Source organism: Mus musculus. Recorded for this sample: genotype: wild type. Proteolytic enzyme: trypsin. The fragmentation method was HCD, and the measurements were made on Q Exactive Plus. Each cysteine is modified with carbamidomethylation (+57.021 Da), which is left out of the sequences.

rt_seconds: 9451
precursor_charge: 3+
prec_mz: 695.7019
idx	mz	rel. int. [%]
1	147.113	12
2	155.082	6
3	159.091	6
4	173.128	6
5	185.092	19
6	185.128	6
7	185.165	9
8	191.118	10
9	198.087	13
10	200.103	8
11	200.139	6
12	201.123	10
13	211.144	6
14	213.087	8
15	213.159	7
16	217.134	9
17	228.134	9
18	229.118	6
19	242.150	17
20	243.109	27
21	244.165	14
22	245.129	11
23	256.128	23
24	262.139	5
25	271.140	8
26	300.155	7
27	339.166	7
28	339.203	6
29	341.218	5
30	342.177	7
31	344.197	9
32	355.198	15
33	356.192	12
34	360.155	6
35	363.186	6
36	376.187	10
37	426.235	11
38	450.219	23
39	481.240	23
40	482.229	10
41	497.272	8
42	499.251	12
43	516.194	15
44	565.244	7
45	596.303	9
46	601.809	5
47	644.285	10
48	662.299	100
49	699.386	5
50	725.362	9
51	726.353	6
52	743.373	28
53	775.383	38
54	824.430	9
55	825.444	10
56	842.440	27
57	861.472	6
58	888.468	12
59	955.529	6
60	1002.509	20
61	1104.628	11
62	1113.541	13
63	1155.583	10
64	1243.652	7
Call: QAALDPFVLQNLLPN(deam)STDK
ID confidence: very high, 99%
Also possible: none
Molecular formula: C93H149N23O31; Precursor error: +2.3 ppm; Matched intensity: 76%; Backbone bonds with an ion: 16 of 18; Observed mass: 2084.084 Da; Stretches of unproven order: Q1-A2, L4-D5
Peak assignments: {"147.113": "y1", "185.092": "int DP-CO", "185.128": "int AL", "185.165": "int VL-CO", "200.103": "b2", "200.139": "int NL-CO", "201.123": "int LD-CO", "211.144": "int LP", "213.087": "int DP", "213.159": "int VL", "217.134": "int PF-CO", "228.134": "int NL", "229.118": "int LD", "242.150": "int LQ", "243.109": "int QN", "245.129": "int PF", "262.139": "y2", "271.140": "b3", "300.155": "int ALD", "341.218": "int VLQ", "344.197": "int PFV", "356.192": "int LQN", "360.155": "int DPF", "363.186": "y3", "450.219": "y4", "481.240": "b5-H2O", "482.229": "b5-NH3", "499.251": "b5", "516.194": "int PN(deam)STD", "565.244": "y5", "596.303": "b6", "644.285": "y6-H2O", "662.299": "y6", "699.386": "int PFVLQN", "725.362": "b7-H2O", "743.373": "b7", "775.383": "y7", "824.430": "b8-H2O", "842.440": "b8", "888.468": "y8", "955.529": "b9", "1002.509": "y9", "1113.541": "y10-NH3", "1243.652": "y11"}